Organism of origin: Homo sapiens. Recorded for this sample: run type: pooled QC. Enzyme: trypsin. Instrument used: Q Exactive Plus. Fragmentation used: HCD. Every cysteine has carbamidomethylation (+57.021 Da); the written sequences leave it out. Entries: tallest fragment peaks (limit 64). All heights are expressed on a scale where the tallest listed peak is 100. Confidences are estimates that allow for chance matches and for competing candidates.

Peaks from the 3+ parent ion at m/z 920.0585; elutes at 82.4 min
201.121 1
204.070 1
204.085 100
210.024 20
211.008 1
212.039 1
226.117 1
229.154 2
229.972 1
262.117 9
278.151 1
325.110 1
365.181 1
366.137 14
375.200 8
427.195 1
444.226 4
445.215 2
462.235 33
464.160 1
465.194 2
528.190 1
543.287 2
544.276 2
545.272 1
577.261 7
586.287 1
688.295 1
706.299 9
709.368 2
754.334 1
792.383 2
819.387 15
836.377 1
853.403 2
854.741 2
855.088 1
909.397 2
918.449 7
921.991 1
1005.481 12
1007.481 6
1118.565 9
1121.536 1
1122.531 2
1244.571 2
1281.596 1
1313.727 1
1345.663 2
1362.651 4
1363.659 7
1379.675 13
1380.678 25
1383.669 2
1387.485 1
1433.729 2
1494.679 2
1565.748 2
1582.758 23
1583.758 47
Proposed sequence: FN(+1378.48)LSVIEDPSMK
Probability correct: 90%
Modifications: an N-glycan of composition HexNAc2Hex6 on N2 | Molecular formula: C113H184N16O60S | Calculated mass: 2757.1559 Da | Explained intensity: 63% | Bond coverage: 9 of 11 | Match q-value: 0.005 | Protein's organism: Homo sapiens
Peak labels: [(201.12, "int(LS)"), (204.09, "HexNAc oxonium"), (262.12, "b2"), (278.15, "y2"), (365.18, "y3"), (366.14, "HexHexNAc oxonium"), (375.20, "b3"), (444.23, "b4-H2O"), (462.24, "b4"), (528.19, "Hex2HexNAc oxonium"), (543.29, "b5-H2O"), (544.28, "b5-NH3"), (577.26, "y5"), (688.30, "y6-H2O"), (706.30, "y6"), (819.39, "y7"), (918.45, "b8"), (1005.48, "y9"), (1118.57, "y10"), (1379.68, "Y0"), (1582.76, "Y1")]